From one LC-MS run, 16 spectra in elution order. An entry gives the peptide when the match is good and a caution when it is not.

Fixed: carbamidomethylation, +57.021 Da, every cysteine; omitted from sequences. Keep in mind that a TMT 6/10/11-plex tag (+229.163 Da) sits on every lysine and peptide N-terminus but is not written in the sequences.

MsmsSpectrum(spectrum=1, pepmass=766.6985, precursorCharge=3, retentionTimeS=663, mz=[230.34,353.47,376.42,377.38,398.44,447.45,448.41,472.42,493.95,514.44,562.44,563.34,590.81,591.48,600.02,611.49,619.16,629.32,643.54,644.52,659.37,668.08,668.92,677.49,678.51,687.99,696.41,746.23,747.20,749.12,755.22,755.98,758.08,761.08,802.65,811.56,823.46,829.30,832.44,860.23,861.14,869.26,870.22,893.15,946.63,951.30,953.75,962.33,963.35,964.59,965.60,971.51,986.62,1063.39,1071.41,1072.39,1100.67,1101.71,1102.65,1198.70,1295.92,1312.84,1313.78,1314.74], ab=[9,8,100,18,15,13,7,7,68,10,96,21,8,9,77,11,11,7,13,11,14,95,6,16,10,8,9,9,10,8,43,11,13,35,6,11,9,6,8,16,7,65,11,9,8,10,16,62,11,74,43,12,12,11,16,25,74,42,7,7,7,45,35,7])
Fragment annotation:
mz,ion
376.42,y1 +K
562.44,y3 +AD
677.49,y4 +D
964.59,y7 +GTE
1198.70,y9 +PD(na)
600.02,y9^2+
893.15,y14^2+
514.44,b2 +QR
643.54,b3 +E
1100.67,b7
668.08,b9^2+ +PD(na)
696.41,b10^2+ +G
747.20,b11^2+ +T
811.56,b12^2+ +E
869.26,b13^2+ +D
962.33,b15^2+ +AD
946.63,y7-18
802.65,b12-18^2+
860.23,b13-18^2+
761.08,precursor-18^3+
377.38,y1 isotope
563.34,y3 isotope
965.60,y7 isotope
1101.71,b7 isotope
Assignment: QREEQAEPDGTEDADK with a sodium ion in place of a proton (+21.982 Da); the site is not settled [probable, 90%]
Taxon: Mus musculus

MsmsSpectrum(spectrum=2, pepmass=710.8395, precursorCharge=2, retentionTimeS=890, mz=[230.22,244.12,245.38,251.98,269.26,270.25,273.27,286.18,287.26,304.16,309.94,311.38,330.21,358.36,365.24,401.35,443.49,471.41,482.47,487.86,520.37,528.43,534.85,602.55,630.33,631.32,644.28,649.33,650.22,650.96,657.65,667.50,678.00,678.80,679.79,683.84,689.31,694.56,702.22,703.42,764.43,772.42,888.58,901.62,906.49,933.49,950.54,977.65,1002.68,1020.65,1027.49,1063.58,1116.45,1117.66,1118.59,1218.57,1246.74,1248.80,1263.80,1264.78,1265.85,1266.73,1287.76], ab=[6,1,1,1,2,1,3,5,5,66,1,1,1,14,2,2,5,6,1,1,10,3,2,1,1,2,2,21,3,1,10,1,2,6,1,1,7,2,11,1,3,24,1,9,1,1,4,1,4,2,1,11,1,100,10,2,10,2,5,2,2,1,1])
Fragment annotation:
mz,ion
304.16,y2 +ER
520.37,y4 +TD
649.33,y5 +E
764.43,y6 +N(deam)
950.54,y8 +GE
1063.58,y9 +I
358.36,b1 +Q
471.41,b2 +I
528.43,b3 +G
657.65,b4 +E
772.42,b5 +N(deam)
901.62,b6 +E
1002.68,b7 +T
1117.66,b8 +D
1246.74,b9 +E
286.18,y2-18
631.32,y5-18
443.49,a2
702.22,precursor-18^2+
650.22,y5 isotope
1118.59,b8 isotope
Assignment: QIGEN(deam)ETDER [confident, 99%]
Bond coverage: 9 of 9 | Taxon: Mus musculus

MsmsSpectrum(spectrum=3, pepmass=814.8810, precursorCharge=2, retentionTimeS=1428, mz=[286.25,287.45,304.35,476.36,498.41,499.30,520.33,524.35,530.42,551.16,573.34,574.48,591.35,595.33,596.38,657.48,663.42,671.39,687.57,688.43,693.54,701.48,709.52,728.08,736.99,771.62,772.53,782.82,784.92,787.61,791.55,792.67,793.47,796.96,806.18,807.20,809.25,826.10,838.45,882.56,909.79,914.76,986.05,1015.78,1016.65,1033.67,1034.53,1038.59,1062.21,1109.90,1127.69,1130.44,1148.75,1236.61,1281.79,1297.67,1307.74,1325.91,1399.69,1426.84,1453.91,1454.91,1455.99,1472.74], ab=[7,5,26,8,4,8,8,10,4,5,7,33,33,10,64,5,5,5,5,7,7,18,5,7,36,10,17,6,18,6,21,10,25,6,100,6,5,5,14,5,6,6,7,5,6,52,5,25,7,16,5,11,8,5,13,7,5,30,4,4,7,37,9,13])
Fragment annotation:
mz,ion
304.35,y2 +ER
520.33,y4 +SE
591.35,y5 +A
791.55,y7 +AE
1033.67,y9 +IE
596.38,b3 +TQD(na)
709.52,b4 +I
838.45,b5 +E
909.79,b6 +A
1038.59,b7 +E
1109.90,b8 +A
1325.91,b10 +SE
1454.91,b11 +E
286.25,y2-18
573.34,y5-18
574.48,y5-17
1015.78,y9-18
1016.65,y9-17
1281.79,y11-17
1307.74,b10-18
1426.84,a11
806.18,precursor-18^2+
792.67,y7 isotope
1034.53,y9 isotope
1455.99,b11 isotope
Assignment: TQDIEAEASEER plus a sodium ion in place of a proton (+21.982 Da), site not determined [probable, 90%]
Taxon: Mus musculus

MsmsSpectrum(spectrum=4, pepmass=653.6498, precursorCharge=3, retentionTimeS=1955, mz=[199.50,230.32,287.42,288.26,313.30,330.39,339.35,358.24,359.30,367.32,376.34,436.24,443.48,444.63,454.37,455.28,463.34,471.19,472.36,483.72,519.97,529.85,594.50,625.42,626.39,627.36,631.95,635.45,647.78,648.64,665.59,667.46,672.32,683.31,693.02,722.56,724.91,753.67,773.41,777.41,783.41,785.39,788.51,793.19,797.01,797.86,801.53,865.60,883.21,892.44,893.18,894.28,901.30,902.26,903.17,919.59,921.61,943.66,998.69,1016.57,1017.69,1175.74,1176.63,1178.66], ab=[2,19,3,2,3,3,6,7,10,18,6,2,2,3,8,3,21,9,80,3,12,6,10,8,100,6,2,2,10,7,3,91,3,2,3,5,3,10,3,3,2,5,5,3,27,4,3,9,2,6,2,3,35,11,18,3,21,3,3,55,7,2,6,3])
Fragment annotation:
mz,ion
376.34,y1 +K
463.34,y2 +S
594.50,y3 +M
665.59,y4 +A
722.56,y5 +G
921.61,y7 +AQ
529.85,y8^2+ +D(na)
667.46,y11^2+ +FGA
724.91,y12^2+ +D
753.67,y13^2+ +G
797.01,y14^2+ +S
367.32,b1 +H
454.37,b2 +S
626.39,b4 +GD
773.41,b5 +F
519.97,b8^2+ +GAD(na)
683.31,b12^2+
359.30,y1-17
339.35,a1
455.28,b2 isotope
627.36,b4 isotope
Assignment: HSGDFGADAQGAMSK with a sodium ion in place of a proton (+21.982 Da); the site is not settled [probable, 90%]
Taxon: Mus musculus

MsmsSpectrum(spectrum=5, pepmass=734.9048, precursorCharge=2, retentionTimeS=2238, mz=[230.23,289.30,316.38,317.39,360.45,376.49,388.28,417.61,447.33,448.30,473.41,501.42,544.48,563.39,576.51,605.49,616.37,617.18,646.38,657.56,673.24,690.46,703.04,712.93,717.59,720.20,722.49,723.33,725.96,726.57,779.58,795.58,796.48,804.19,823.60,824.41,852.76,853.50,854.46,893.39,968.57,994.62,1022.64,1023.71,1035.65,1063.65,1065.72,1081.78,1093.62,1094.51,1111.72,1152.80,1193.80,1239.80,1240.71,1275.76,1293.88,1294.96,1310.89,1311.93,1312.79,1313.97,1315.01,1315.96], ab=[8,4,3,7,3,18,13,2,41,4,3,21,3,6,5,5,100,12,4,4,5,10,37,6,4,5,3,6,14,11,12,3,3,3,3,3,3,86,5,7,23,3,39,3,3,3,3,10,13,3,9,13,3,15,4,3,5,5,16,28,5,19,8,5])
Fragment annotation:
mz,ion
376.49,y1 +K
447.33,y2 +A
576.51,y3 +E
690.46,y4 +N
853.50,y5 +Y
968.57,y6 +D
1081.78,y7 +L
1152.80,y8 +A
317.39,b1 +S
388.28,b2 +A
501.42,b3 +L
616.37,b4 +D
779.58,b5 +Y
893.39,b6 +N
1022.64,b7 +E
1093.62,b8 +A
1063.65,y7-18
289.30,a1
360.45,a2
473.41,a3
994.62,a7
1065.72,a8
725.96,precursor-18^2+
448.30,y2 isotope
617.18,b4 isotope
854.46,y5 isotope
1023.71,b7 isotope
1094.51,b8 isotope
Assignment: SALDYNEAK [confident, 99%]
Bond coverage: 8 of 8

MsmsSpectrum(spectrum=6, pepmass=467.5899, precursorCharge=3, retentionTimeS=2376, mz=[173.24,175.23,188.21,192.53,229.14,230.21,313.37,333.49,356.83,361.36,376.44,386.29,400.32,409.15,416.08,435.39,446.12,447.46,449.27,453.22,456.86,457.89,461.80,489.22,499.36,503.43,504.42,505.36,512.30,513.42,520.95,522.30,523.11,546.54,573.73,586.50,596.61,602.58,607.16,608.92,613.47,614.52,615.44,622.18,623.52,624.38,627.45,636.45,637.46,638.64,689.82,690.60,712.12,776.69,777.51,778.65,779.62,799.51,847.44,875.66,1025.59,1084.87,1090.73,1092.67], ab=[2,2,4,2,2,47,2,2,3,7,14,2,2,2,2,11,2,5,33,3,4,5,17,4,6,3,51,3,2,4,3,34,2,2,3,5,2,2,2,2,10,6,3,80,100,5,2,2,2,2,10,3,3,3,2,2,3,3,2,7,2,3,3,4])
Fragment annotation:
mz,ion
376.44,y1 +K
447.46,y2 +A
504.42,y3 +G
356.83,y5^2+ +GE(na)
799.51,y6 +S
400.32,y6^2+
456.86,y7^2+ +L
520.95,y8^2+ +Q
361.36,b1 +M
602.58,b3 +QL
449.27,b6^2+ +SGE(na)
1025.59,b8 +GA
513.42,b8^2+
461.80,precursor-18^3+
505.36,y3 isotope
Assignment: MQLSGEGAK, carrying a sodium ion in place of a proton (+21.982 Da) at an undetermined site [probable, 90%]
Taxon: Mus musculus

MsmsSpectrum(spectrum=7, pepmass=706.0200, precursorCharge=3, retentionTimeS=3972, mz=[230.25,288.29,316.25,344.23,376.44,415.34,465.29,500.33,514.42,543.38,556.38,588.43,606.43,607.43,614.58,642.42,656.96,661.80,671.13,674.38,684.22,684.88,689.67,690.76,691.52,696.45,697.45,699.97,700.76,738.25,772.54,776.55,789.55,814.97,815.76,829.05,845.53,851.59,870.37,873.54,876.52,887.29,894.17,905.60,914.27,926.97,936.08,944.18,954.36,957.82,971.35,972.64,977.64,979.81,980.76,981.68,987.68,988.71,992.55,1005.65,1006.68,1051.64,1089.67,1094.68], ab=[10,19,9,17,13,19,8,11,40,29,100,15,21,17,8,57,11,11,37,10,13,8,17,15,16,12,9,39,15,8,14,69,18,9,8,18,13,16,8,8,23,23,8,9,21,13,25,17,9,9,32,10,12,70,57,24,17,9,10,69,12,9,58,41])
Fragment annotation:
mz,ion
588.43,y6
776.55,y8 +ST
905.60,y9 +E
992.55,y10 +S
1089.67,y11 +P
738.25,y14^2+ +FSE(na)
851.59,y17^2+ +AGV
887.29,y18^2+ +A
344.23,b1 +N
415.34,b2 +A
543.38,b4 +AG
642.42,b5 +V
789.55,b6 +F
876.52,b7 +S
606.43,b10^2+ +E(na)PS
671.13,b11^2+ +E
829.05,b15^2+
936.08,b17^2+ +IT
971.35,b18^2+ +A
772.54,b6-17
316.25,a1
514.42,y5-17 or b8^2+
699.97,precursor-18^3+
Assignment: NAAGVFSEPSESTGAITAR with a sodium ion in place of a proton (+21.982 Da); the site is not settled [probable, 90%]
Taxon: Mus musculus

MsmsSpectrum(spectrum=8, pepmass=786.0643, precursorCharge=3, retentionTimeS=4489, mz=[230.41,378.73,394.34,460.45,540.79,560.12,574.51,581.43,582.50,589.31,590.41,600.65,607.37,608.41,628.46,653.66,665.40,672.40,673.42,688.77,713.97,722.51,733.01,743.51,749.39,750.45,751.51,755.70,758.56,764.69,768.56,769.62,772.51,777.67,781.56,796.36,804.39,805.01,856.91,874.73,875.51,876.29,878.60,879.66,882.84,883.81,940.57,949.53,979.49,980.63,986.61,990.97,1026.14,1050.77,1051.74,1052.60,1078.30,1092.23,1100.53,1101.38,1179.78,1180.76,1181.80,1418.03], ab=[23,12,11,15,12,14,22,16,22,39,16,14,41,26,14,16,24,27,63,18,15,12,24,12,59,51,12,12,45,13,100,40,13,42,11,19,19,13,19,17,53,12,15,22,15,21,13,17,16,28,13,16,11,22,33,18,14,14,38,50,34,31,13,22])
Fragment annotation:
mz,ion
460.45,y4
749.39,y7 +GTM
878.60,y8 +E
979.49,y9 +T
1050.77,y10 +A
1179.78,y11 +E
607.37,b3 +FTE
777.67,b5 +GL
653.66,b9^2+
804.39,b12^2+ +ATE
574.51,y5-17
1180.76,y11 isotope
Assignment: FTEGLRNEEATEGTMATLR via the M+1 peak [confident, 98%]
Bond coverage: 8 of 18 | Taxon: Mus musculus

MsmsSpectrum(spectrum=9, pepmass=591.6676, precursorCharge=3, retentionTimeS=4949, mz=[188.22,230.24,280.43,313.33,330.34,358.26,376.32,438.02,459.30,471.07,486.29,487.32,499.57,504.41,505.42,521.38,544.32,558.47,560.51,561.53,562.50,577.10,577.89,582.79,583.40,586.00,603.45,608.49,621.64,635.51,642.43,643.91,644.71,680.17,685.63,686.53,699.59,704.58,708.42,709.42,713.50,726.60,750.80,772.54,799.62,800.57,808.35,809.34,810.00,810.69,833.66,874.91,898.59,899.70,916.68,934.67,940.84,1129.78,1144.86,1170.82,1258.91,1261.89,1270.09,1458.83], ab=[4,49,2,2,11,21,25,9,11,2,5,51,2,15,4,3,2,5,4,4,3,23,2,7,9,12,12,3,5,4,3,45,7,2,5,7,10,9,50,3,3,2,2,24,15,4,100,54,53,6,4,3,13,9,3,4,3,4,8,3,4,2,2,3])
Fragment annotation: no ion series assigned
Assignment: unidentified

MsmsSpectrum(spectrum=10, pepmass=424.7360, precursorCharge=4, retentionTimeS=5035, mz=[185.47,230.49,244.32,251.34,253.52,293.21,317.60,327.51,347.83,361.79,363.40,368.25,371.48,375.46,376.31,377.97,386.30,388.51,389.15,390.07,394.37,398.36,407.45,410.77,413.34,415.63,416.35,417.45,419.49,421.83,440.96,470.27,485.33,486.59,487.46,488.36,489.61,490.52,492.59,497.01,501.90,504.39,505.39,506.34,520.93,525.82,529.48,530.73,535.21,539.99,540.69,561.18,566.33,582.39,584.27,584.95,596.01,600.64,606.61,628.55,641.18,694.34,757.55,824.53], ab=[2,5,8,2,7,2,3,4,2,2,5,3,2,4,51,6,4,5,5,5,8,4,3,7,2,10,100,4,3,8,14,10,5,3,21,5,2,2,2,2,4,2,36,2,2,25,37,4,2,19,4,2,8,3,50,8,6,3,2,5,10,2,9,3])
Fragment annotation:
mz,ion
376.31,y1 +K
505.39,y2 +E
421.83,y5^2+ +E(ca)GI
470.27,y6^2+ +P
584.27,y8^2+ +VE
641.18,y9^2+ +I
416.35,b2 +SV
529.48,b3 +I
628.55,b4 +V
757.55,b5 +E
539.99,b8^2+ +PE(ca)G
487.46,y2-18
525.82,y7-18^2+
398.36,b2-18
417.45,b2 isotope
506.34,y2 isotope
Assignment: SVIVEPEGIEK, carrying a calcium ion in place of two protons (+37.947 Da) at an undetermined site [probable, 90%]
Taxon: Mus musculus

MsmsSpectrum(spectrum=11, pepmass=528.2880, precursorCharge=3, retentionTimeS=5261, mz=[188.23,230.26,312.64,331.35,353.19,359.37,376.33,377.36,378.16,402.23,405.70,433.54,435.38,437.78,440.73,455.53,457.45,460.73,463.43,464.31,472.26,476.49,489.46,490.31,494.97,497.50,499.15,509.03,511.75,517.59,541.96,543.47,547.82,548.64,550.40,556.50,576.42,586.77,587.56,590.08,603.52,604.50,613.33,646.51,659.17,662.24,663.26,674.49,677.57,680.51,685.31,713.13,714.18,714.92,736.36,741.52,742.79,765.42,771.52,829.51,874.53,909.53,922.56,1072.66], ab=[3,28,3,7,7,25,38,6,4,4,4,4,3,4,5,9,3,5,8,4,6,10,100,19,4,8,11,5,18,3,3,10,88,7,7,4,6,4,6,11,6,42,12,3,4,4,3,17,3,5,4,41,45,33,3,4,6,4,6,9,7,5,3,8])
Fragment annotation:
mz,ion
376.33,y1 +K
489.46,y2 +L
604.50,y3 +D
909.53,y6 +PGE(na)
455.53,y6^2+
556.50,y8^2+ +AM
543.47,b3 +ELA
674.49,b4 +M
771.52,b5 +P
547.82,b8^2+ +GE(na)D
331.35,a1
646.51,a4
359.37,b1 or y1-17
Assignment: ELAMPGEDLK + a sodium ion in place of a proton (+21.982 Da) (site open) [probable, 90%]
Taxon: Mus musculus

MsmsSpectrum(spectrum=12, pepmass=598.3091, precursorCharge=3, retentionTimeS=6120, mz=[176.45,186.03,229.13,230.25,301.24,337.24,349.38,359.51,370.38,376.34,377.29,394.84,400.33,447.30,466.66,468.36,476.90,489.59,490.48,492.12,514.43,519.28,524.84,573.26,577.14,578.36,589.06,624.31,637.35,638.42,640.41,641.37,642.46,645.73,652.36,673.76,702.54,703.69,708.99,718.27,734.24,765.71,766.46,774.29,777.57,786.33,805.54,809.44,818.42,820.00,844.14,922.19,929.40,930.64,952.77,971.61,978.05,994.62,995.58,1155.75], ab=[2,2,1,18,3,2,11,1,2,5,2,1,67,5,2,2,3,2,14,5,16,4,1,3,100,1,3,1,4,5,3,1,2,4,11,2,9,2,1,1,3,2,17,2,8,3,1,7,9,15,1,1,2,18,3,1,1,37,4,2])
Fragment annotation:
mz,ion
376.34,y1 +K
490.48,y2 +N
400.33,y5^2+ +GTE(na)
514.43,y7^2+ +LD
637.35,b3 +FM(ox)I
766.46,b4 +E
994.62,b6 +LD
577.14,b8^2+ +GT
652.36,b9^2+ +E(na)
349.38,a1
995.58,b6 isotope
Assignment: FM(ox)IELDGTENK with a sodium ion in place of a proton (+21.982 Da); the site is not settled [probable, 90%]
Taxon: Mus musculus

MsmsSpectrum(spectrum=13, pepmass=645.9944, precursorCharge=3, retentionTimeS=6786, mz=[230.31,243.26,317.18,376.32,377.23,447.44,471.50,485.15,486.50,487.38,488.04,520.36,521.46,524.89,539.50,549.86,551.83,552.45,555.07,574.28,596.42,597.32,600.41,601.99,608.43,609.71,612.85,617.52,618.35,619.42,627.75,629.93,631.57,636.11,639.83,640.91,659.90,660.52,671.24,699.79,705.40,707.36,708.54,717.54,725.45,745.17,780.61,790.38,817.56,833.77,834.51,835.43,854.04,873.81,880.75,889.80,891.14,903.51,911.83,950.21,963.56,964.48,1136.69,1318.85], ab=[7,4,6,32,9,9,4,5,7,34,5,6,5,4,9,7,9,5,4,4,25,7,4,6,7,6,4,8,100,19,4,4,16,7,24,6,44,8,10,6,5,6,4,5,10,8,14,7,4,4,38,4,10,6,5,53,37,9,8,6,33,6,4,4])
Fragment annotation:
mz,ion
376.32,y1 +K
539.50,y2 +Y
596.42,y3 +G
487.38,y6^2+ +ILE(na)
551.83,y7^2+ +E
1318.85,y9 +SE
659.90,y9^2+
717.54,y10^2+ +D
317.18,b1 +S
618.35,b3 +WD
705.40,b4 +S
834.51,b5 +E
963.56,b6 +E
671.24,b9^2+ +ILE(na)
600.41,b3-18
377.23,y1 isotope
597.32,y3 isotope
619.42,b3 isotope
835.43,b5 isotope
964.48,b6 isotope
Assignment: SWDSEEILEGYK and a sodium ion in place of a proton (+21.982 Da), position not fixed by the fragments [probable, 90%]
Taxon: Mus musculus

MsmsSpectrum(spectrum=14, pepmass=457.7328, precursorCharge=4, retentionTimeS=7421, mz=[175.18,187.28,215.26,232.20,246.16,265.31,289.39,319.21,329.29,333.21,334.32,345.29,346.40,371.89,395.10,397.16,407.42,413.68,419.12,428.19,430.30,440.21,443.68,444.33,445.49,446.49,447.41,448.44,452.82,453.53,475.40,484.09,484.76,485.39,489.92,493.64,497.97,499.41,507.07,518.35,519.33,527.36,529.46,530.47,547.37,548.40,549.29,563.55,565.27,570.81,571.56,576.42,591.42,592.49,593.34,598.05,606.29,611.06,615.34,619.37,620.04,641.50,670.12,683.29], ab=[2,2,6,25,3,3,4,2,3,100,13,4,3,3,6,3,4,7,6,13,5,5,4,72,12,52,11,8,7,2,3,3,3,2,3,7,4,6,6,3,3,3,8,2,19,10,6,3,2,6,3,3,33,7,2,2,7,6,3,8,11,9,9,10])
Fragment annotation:
mz,ion
175.18,y1 +R
232.20,y2 +G
333.21,y3 +T
446.49,y4 +L
547.37,y5 +T
619.37,y11^2+
329.29,b1 +V
444.33,b2 +D
591.42,b3 +F
641.50,b9^2+
445.49,b2 isotope
447.41,y4 isotope
592.49,b3 isotope
Assignment: VDFPQDQLATLTGR plus a calcium ion in place of two protons (+37.947 Da), site not determined [probable, 90%]
Taxon: Mus musculus

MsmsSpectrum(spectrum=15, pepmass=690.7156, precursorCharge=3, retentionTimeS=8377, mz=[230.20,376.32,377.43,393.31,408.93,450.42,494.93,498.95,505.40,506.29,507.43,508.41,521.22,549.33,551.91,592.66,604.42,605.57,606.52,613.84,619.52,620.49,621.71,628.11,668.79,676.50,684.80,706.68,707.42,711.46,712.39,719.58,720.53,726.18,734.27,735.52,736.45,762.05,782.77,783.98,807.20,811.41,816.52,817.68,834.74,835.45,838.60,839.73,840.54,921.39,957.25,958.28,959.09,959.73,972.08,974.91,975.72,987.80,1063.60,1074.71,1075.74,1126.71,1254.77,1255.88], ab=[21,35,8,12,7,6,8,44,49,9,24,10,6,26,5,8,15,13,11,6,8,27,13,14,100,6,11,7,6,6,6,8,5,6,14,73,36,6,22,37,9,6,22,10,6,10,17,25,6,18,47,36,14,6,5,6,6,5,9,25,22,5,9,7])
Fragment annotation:
mz,ion
376.32,y1 +K
507.43,y2 +M
620.49,y3 +L
719.58,y4 +V
816.52,y5 +P
408.93,y5^2+
668.79,y10^2+
839.73,y14^2+
393.31,b1 +Y
450.42,b2 +G
549.33,b3 +V
735.52,b5 +GE
592.66,b9^2+
1254.77,b10 +A
628.11,b10^2+
676.50,b11^2+ +P
726.18,b12^2+ +V
782.77,b13^2+ +L
707.42,a5
684.80,precursor-18^3+
377.43,y1 isotope
508.41,y2 isotope
736.45,b5 isotope
817.68,y5 isotope
1255.88,b10 isotope
Assignment: YGVGEPLESAPVLMK, carrying a sodium ion in place of a proton (+21.982 Da) at an undetermined site [probable, 90%]
Taxon: Mus musculus

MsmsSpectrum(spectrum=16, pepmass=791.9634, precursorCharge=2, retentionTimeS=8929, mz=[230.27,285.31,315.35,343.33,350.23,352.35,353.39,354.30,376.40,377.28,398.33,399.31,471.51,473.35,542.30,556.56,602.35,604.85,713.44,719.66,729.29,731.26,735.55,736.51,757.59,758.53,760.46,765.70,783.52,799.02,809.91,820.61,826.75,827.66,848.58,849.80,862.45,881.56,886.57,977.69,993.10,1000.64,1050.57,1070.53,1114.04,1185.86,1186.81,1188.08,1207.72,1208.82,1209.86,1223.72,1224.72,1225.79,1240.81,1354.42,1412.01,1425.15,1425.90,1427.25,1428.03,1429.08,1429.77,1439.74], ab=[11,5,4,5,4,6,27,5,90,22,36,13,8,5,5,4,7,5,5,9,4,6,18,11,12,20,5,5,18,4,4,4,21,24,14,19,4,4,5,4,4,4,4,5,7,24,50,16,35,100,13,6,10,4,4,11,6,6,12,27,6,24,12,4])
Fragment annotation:
mz,ion
376.40,y1 +K
757.59,y4 +PFD(na)
886.57,y5 +E
1240.81,y8 +QLL
343.33,b1 +L
471.51,b2 +Q
826.75,b5 +LLE
1207.72,b8 +PFD(na)
1223.72,y8-17
315.35,a1
556.56,a3
377.28,y1 isotope
Assignment: LQLLEPFDK with a sodium ion in place of a proton (+21.982 Da); the site is not settled [probable, 90%]
Taxon: Mus musculus

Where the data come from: Organism of origin: Mus musculus. The sample: strain: Diversity Outbred; material: heart; mixed in run: 10 mice of ages 6, 12 and 18 months, both sexes. The digest was prepared with trypsin. Acquisition: CID on Orbitrap Fusion. Fragments were measured at unit resolution, so match them within 0.5 m/z.